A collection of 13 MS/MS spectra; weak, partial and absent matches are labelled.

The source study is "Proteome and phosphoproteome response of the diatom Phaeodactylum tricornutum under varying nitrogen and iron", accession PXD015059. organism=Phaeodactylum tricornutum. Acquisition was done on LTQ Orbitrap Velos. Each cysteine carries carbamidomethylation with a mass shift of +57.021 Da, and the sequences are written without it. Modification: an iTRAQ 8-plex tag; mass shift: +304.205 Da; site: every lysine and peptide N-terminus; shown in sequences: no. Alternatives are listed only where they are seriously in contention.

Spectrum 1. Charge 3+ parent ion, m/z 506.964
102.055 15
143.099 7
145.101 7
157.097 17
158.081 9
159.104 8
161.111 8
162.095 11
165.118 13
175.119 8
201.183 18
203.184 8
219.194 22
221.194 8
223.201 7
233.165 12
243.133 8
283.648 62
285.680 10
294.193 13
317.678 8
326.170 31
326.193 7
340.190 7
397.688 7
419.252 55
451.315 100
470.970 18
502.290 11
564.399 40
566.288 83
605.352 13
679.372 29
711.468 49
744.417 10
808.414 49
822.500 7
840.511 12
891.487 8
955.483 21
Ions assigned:
y1: 451.315
y2: 564.399
y3: 711.468
y4: 840.511
b1: 419.252
b2: 566.288
b3: 679.372
b4: 808.414
b5: 955.483
y4-H2O: 822.500
b2-CH4SO: 502.290
b4-CH4SO: 744.417
b5-CH4SO: 891.487
internal IE: 243.133
imm(E): 102.055
Likeliest peptide: NM[Oxidation]IEFIK (almost certain)
Chemical formula: C55[13C]14H115N15[15N]2O18S
Cleavages seen: 6 of 6

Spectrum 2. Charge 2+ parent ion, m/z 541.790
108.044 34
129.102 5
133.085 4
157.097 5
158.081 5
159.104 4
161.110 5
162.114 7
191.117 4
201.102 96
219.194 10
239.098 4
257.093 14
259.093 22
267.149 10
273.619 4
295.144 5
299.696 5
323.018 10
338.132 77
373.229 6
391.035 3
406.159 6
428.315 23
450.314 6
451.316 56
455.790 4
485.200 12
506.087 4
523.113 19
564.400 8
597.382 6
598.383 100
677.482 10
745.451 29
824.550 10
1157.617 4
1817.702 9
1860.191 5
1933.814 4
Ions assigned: no ion series assigned
Likeliest peptide: unassigned

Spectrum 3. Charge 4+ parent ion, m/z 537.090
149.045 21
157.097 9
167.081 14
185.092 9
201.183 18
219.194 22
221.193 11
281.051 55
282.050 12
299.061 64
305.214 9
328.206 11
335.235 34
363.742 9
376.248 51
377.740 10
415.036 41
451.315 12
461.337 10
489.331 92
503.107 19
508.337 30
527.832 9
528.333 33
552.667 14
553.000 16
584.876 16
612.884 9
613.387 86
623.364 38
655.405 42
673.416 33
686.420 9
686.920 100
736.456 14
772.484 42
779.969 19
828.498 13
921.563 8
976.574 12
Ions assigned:
y1: 451.315
y2: 508.337
y3: 623.364
y4(2+): 528.333
y5(2+): 584.876
y6(2+): 613.387
y7(2+): 686.920
y8(2+): 736.456
y9(2+): 779.969
y10(2+): 828.498
y10(3+): 552.667
b1: 376.248
b2: 489.331
b4: 673.416
b5: 772.484
b7: 976.574
b4-H2O: 655.405
a2: 461.337
internal PS-CO: 157.097
internal PS-H2O: 167.081
internal PS: 185.092
cleaved tag: 305.214
y10(3+)+i: 553.000
Likeliest peptide: ALPSVFGLKDGK with an M+1 precursor (almost certain)
Chemical formula: C78[13C]21H166N23[15N]3O25
Cleavages seen: 11 of 11

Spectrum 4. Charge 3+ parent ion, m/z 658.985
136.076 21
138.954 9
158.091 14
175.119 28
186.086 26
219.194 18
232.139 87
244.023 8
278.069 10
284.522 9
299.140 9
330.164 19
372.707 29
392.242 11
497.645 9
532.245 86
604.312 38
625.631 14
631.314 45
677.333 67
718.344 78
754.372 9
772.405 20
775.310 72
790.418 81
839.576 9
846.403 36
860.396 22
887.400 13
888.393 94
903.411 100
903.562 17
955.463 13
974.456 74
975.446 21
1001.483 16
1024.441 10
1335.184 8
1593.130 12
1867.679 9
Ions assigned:
y1: 175.119
y2: 232.139
y5: 532.245
y6: 631.314
y7: 718.344
y9: 846.403
y10: 903.411
y11: 974.456
b1: 392.242
b4: 775.310
b5: 888.393
b6: 1001.483
y1-NH3: 158.091
b4-H3PO4: 677.333
b5-H3PO4: 790.418
a5: 860.396
internal AN: 186.086
y11+i: 975.446
Likeliest peptide: STS[Phospho]DLLAGGASVANDGR (about even) or ST[Phospho]SDLLAGGASVANDGR (about even)

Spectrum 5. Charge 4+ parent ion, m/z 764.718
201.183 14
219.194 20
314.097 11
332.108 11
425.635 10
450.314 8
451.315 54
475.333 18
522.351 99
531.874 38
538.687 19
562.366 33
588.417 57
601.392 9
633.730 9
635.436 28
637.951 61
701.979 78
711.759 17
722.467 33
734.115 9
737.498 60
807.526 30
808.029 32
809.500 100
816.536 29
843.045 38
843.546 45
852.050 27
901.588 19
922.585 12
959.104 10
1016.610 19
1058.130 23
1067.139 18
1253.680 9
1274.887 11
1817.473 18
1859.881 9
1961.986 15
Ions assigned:
y1: 451.315
y2: 522.351
y3: 635.436
y4: 722.467
y5: 809.500
y6: 922.585
y9: 1253.680
b3(2+): 475.333
b4(2+): 531.874
b5(2+): 588.417
b6: 1274.887
b6(2+): 637.951
b7(2+): 701.979
b10(2+): 816.536
b11(2+): 852.050
b12(2+): 901.588
b13(2+): 959.104
b14(2+): 1016.610
b15(2+): 1067.139
b10-H2O(2+): 807.526
b11-H2O(2+): 843.045
b15-H2O(2+): 1058.130
internal DDT-H2O: 314.097
internal DDT: 332.108
b10-H2O(2+)+i: 808.029
b11-H2O(2+)+i: 843.546
Likeliest peptide: KVIILVQAGTAVDDTISSLAK with an M+1 precursor (almost certain)
Chemical formula: C116[13C]21H240N33[15N]3O40
Cleavages seen: 16 of 20

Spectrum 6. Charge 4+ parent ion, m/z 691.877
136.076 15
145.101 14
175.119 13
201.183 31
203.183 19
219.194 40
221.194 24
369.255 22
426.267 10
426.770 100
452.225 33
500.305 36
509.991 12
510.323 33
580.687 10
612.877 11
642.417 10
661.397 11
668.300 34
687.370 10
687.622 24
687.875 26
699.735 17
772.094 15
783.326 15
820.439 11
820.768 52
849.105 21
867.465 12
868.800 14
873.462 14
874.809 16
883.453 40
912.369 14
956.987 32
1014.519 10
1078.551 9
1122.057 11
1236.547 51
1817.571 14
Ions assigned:
y1: 175.119
y3: 452.225
y5: 668.300
y6: 783.326
y7: 912.369
y10: 1236.547
y12(2+): 883.453
y13(2+): 956.987
b1(2+): 369.255
b2(2+): 426.770
b3(2+): 500.305
b5(3+): 510.323
b7(3+): 580.687
b9(3+): 661.397
b10(3+): 699.735
precursor-H2O(4+): 687.370
precursor-NH3(4+): 687.622
imm(Y): 136.076
precursor-NH3(4+)+i: 687.875
Likeliest peptide: KDFPKPNLEDTDNYR (almost certain)
Chemical formula: C102[13C]21H194N31[15N]3O37
Cleavages seen: 10 of 14

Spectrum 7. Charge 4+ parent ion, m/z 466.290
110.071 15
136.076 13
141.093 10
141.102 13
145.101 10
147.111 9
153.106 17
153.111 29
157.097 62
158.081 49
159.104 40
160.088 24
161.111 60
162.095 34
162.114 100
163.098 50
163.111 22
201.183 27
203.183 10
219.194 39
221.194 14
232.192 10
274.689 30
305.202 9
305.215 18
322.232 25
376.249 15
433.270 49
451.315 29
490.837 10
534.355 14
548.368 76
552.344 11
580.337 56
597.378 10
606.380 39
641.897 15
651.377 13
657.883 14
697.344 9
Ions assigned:
y1: 451.315
y2: 548.368
y2(2+): 274.689
y3(2+): 490.837
y4(2+): 534.355
y6(2+): 606.380
y7(2+): 641.897
b1: 376.249
b2: 433.270
b3: 580.337
b4: 651.377
b8(2+): 657.883
y6-H2O(2+): 597.378
a3: 552.344
cleaved tag: 305.215
Likeliest peptide: AGFAGSSKPK (almost certain)
Chemical formula: C63[13C]21H140N21[15N]3O22
Cleavages seen: 8 of 9

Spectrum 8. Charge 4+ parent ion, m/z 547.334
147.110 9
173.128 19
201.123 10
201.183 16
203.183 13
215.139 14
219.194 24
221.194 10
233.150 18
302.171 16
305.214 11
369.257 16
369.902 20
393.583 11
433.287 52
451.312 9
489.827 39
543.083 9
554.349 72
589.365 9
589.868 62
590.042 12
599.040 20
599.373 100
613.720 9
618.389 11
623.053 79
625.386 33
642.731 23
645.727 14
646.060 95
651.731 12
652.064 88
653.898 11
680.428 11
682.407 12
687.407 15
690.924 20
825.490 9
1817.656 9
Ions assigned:
y2: 233.150
b1(2+): 369.257
b2(2+): 433.287
b3(2+): 489.827
b4(2+): 554.349
b5(2+): 589.868
b6(2+): 625.386
b7(2+): 653.898
b8(2+): 682.407
b9(3+): 599.373
b10(3+): 623.053
b11(3+): 652.064
y2-H2O: 215.139
y3-H2O: 302.171
internal SL-CO: 173.128
internal SL: 201.123
internal AGGK: 618.389
cleaved tag: 305.214
Likeliest peptide: KQIEAAGGKASLT (almost certain)
Chemical formula: C75[13C]21H168N25[15N]3O28
Cleavages seen: 11 of 12

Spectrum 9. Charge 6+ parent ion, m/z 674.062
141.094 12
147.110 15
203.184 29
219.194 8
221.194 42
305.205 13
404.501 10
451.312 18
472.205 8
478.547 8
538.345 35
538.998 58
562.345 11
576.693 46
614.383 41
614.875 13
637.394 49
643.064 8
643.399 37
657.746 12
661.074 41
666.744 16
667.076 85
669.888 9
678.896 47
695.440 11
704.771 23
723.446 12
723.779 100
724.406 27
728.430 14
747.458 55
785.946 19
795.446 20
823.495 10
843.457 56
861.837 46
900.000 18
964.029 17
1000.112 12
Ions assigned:
y1: 451.312
y2: 538.345
y4: 724.406
y5: 795.446
y7(2+): 678.896
y8(2+): 728.430
y9(2+): 785.946
y10(2+): 843.457
y11(2+): 900.000
y13(2+): 964.029
b7(3+): 538.998
b8(3+): 576.693
b10(3+): 643.399
b11(2+): 1000.112
b11(3+): 667.076
b12(3+): 704.771
b13(3+): 723.779
b14(3+): 747.458
b16(3+): 823.495
b17(3+): 861.837
y7-H2O(2+): 669.888
internal EK: 562.345
cleaved tag: 305.205
Likeliest peptide: KTSAAKDILSAIGALDDVEKAGESK with an M+1 precursor (almost certain)
Chemical formula: C142[13C]35H305N44[15N]5O55
Cleavages seen: 15 of 24

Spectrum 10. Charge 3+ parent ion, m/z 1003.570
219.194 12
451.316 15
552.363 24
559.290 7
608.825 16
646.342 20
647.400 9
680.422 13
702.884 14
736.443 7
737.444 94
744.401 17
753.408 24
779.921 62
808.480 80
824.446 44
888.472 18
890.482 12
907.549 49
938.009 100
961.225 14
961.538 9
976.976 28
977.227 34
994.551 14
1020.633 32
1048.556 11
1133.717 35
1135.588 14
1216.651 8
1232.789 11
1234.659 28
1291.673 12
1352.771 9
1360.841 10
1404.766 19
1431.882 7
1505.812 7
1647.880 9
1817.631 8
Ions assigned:
y1: 451.316
y2: 552.363
y3: 680.422
y4: 737.444
y5: 808.480
y6: 907.549
y7: 1020.633
y8: 1133.717
y9: 1232.789
y10: 1360.841
y11: 1431.882
b4: 647.400
b7: 890.482
b9: 1048.556
b10: 1135.588
b11: 1234.659
b12: 1291.673
b13: 1404.766
b14: 1505.812
b16: 1647.880
Likeliest peptide: SLAAGGEASSVGLTAAQVLLVAGQTK with an M+1 precursor (almost certain)
Chemical formula: C117[13C]14H227N35[15N]2O42
Cleavages seen: 19 of 25

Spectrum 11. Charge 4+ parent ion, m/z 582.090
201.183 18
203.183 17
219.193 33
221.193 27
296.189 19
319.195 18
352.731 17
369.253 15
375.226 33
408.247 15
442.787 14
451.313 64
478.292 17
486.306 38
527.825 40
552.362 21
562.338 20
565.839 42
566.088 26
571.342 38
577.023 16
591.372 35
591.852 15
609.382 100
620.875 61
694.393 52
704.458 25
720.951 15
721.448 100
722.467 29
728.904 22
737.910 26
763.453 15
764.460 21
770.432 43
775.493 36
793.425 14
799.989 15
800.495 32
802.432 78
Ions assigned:
y1: 451.313
y2: 552.362
y3: 609.382
y4: 722.467
b3(2+): 478.292
b4(2+): 527.825
b5(2+): 571.342
b6(2+): 620.875
b7(2+): 694.393
b8(2+): 737.910
b9(2+): 802.432
y3-H2O: 591.372
y3-H2O(2+): 296.189
y4-H2O: 704.458
y4-H2O(2+): 352.731
b5-H2O(2+): 562.338
b8-H2O(2+): 728.904
b9-H2O(2+): 793.425
precursor-CH4SO(4+): 566.088
Likeliest peptide: AKM[Oxidation]VSVM[Oxidation]SELGTK (almost certain)
Chemical formula: C79[13C]21H177N24[15N]3O30S2
Cleavages seen: 10 of 12

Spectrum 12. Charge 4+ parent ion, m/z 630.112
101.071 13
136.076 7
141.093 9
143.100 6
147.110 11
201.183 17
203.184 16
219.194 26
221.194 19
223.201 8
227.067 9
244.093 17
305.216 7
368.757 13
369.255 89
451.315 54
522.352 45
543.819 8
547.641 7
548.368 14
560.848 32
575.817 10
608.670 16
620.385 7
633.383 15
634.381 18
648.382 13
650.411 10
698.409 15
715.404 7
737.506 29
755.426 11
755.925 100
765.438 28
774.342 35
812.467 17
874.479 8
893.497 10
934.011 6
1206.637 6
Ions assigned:
y1: 451.315
y2: 522.352
y3: 650.411
y4: 765.438
y5: 893.497
b1: 737.506
b1(2+): 369.255
b5(2+): 560.848
b6(2+): 634.381
b7(2+): 698.409
b8(2+): 755.925
b9(2+): 812.467
b11(2+): 934.011
y3-NH3: 633.383
internal QD: 244.093
imm(Q): 101.071
cleaved tag: 305.216
Likeliest peptide: KPGTQFQDLQDQAK with an M+1 precursor (almost certain)
Chemical formula: C90[13C]21H182N29[15N]3O33
Cleavages seen: 10 of 13

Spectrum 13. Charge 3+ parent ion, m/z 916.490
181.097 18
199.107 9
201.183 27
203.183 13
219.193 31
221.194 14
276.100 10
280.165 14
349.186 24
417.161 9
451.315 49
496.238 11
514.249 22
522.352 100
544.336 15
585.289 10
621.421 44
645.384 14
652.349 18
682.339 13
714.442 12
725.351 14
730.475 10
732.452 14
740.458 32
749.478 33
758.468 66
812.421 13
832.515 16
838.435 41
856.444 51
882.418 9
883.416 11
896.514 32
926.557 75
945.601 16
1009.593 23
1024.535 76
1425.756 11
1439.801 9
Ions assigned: no ion series assigned
Likeliest peptide: unidentified